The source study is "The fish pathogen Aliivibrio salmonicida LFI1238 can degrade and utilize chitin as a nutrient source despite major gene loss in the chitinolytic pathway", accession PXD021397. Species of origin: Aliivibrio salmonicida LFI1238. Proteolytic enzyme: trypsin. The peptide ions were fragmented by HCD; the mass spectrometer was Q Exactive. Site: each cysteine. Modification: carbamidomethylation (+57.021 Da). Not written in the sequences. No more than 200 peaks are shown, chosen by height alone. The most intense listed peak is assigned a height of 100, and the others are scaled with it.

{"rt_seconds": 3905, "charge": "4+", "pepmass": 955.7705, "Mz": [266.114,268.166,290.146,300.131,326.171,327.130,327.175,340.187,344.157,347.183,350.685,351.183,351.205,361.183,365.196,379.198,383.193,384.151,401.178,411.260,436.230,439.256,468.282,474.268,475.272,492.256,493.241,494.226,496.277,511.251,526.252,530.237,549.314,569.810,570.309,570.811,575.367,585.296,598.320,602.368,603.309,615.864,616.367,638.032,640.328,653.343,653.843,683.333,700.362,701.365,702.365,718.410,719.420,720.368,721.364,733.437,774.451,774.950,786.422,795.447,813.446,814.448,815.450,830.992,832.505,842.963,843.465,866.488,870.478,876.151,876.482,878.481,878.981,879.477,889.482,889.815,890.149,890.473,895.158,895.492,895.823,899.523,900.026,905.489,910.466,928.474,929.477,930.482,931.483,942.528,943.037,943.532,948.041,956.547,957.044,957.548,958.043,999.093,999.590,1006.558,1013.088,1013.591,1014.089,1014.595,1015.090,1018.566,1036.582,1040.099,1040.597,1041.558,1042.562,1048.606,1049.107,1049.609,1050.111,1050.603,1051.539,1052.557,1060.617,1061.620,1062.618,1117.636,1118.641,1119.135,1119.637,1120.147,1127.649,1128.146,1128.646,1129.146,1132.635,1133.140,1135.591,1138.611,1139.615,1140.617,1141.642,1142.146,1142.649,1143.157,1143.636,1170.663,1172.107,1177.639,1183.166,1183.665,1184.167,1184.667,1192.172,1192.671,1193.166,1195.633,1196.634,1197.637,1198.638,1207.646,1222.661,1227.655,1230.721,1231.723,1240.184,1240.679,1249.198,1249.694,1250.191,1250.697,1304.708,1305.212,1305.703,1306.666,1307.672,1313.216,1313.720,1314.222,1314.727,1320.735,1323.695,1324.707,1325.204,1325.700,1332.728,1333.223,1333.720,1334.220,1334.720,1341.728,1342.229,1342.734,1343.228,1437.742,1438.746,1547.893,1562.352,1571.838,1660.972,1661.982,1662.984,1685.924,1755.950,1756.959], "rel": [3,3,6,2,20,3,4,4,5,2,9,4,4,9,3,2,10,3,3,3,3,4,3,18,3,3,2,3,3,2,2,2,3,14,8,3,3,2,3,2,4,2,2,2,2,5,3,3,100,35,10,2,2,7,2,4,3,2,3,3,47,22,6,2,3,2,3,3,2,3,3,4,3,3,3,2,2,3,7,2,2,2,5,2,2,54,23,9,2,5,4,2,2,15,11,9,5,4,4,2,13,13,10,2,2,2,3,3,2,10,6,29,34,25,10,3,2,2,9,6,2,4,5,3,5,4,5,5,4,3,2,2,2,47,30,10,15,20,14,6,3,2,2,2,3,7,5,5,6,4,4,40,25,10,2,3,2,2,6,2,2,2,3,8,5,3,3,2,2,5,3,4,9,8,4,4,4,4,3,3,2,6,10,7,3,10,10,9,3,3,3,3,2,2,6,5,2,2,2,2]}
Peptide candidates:
- LVKPHGTVLDGIFGLLHNIAWTNQGPIDLPELADR (prob. 0.99)
PTMs: none | Formula: C175H275N47O49 | Calculated monoisotopic mass: 3819.0472 Da | Mass error: +1.5 ppm | Cleavages seen: 25 of 34 | Protein: 2,3,4,5-tetrahydropyridine-2,6-dicarboxylate N-succinyltransferase (dapD, B6EGE4) | Organism: Aliivibrio salmonicida | Measured neutral mass: 3819.053 Da
Annotated peaks: 700.362 (y6), 928.474 (y8), 813.446 (y7), 1138.611 (y10), 1195.633 (y11), 701.365 (y6 isotope), 1049.107 (b20++ isotope), 1139.615 (y10 isotope), 1048.606 (b20++), 1049.609 (b20++ 2nd isotope), 1196.634 (y11 isotope), 929.477 (y8 isotope), 814.448 (y7 isotope), 326.171 (int. PID), 1142.146 (b21++ isotope), 474.268 (y4), 1141.642 (b21++), 569.810 (y10++), 1142.649 (b21++ 2nd isotope), 1013.591 (b19++ isotope), 1013.088 (b19++), 1342.229 (b25++ isotope), 1041.558 (y9), 1197.637 (y11 2nd isotope), 1140.617 (y10 2nd isotope), 1014.089 (b19++ 2nd isotope), 1050.111 (b20++ 3rd isotope), 383.193 (int. GPID), 702.365 (y6 2nd isotope), 1333.720 (b25-NH3++ isotope), 1341.728 (b25++), 1342.734 (b25++ 2nd isotope), 1313.720 (b24++ isotope), 361.183 (y3), 350.685 (y6++), 930.482 (y8 2nd isotope), 1060.617 (b10), 1314.222 (b24++ 2nd isotope), 570.309 (y10++ isotope), 1249.694 (b23++ isotope), 1334.220 (b25-NH3++ 2nd isotope), 1183.665 (b22-NH3++), 1660.972 (b16), 1143.157 (b21++ 3rd isotope), 290.146 (y2), 1061.620 (b10 isotope), 1333.223 (b25-NH3++), 1192.172 (b22++), 1230.721 (b12), 1042.562 (y9 isotope), 815.450 (y7 2nd isotope), 1306.666 (y12-NH3), 344.157 (y3-NH3), 1661.982 (b16 isotope), 1184.167 (b22-NH3++ isotope), 1184.667 (b22-NH3++ 2nd isotope), 1250.191 (b23++ 2nd isotope), 653.343 (y12-H2O++), 439.256 (int. PIDL), 1314.727 (b24++ 3rd isotope), 1323.695 (y12), 1313.216 (b24++), 603.309 (y5), 1324.707 (y12 isotope), 1192.671 (b22++ isotope), 327.175 (int. PID isotope), 351.183 (y6++ isotope), 1117.636 (b11), 1193.166 (b22++ 2nd isotope), 733.437 (b7), 340.187 (int. LPE), 1334.720 (b25-NH3++ 3rd isotope), 1437.742 (y13), 683.333 (y6-NH3), 1040.099 (b20-NH3++), 365.196 (int. LHN), 1249.198 (b23++), 475.272 (y4 isotope), 575.367 (b5), 1343.228 (b25++ 3rd isotope), 1183.166 (b22-H2O++), 1307.672 (y12-NH3 isotope), 492.256 (int. PHGTV), 1304.708 (b24-NH3++), 401.178 (int. TNQG), 1250.697 (b23++ 3rd isotope), 653.843 (y12-H2O++ isotope), 598.320 (y11++), 832.505 (b8), 774.451 (b15++), 1438.746 (y13 isotope), 268.166 (int. GPI), 1547.893 (b15), 436.230 (int. HNIA), 570.811 (y10++ 2nd isotope), 1325.700 (y12 2nd isotope), 615.864 (b12++), 1305.703 (b24-NH3++ 2nd isotope), 1305.212 (b24-NH3++ isotope), 899.523 (b17++), 1240.679 (b23-H2O++ isotope), 1198.638 (y11 3rd isotope), 638.032 (b18+++), 1662.984 (b16 2nd isotope), 1231.723 (b12 isotope), 910.466 (y8-H2O), 300.131 (int. NQG), 1132.635 (b21-H2O++), 1133.140 (b21-H2O++ isotope), 1332.728 (b25-H2O++), 585.296 (y5-H2O), 1014.595 (b19++ 3rd isotope), 931.483 (y8 3rd isotope), 1177.639 (b33+++), 530.237 (int. WTNQ), 774.950 (b15++ isotope), 526.252 (int. PELAD), 830.992 (b16++), 616.367 (b12++ isotope), 1240.184 (b23-H2O++), 1040.597 (b20-NH3++ isotope), 1062.618 (b10 2nd isotope)